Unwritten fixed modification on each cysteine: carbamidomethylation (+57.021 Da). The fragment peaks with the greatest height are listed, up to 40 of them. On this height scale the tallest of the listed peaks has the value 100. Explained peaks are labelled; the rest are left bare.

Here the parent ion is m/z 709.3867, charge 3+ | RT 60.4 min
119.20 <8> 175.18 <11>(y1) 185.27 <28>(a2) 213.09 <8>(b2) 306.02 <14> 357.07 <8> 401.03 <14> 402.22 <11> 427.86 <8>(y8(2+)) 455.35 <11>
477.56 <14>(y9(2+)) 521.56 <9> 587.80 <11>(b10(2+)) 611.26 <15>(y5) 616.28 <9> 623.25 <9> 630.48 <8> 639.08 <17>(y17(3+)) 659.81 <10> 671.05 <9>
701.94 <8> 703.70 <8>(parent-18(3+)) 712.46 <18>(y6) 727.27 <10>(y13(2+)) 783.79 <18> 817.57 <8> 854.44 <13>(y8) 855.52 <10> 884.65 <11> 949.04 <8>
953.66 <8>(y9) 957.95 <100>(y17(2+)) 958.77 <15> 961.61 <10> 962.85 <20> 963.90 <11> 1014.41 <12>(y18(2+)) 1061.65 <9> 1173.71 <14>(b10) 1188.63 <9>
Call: VIFAQDRETLVAATHALDR
Posterior probability: 99%
Not ruled out: none found
Modifications: none
Molecular formula: C93H152N28O29
Monoisotopic mass: 2125.1280 Da
Error: +4.8 ppm
Explained intensity: 54%
Cleavages seen: 8 of 18
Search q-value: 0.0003
Stretches of unproven order: F3-D6, R7-L10, H15-D18

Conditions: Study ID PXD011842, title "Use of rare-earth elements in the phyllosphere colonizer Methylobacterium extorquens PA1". Sample origin: Methylorubrum extorquens PA1. Recorded for this sample: strain: PA1; material: bacterial cells. Digestion: trypsin. These are HCD spectra acquired on Orbitrap Fusion. Low-resolution MS/MS; allow 0.5 m/z on fragment masses.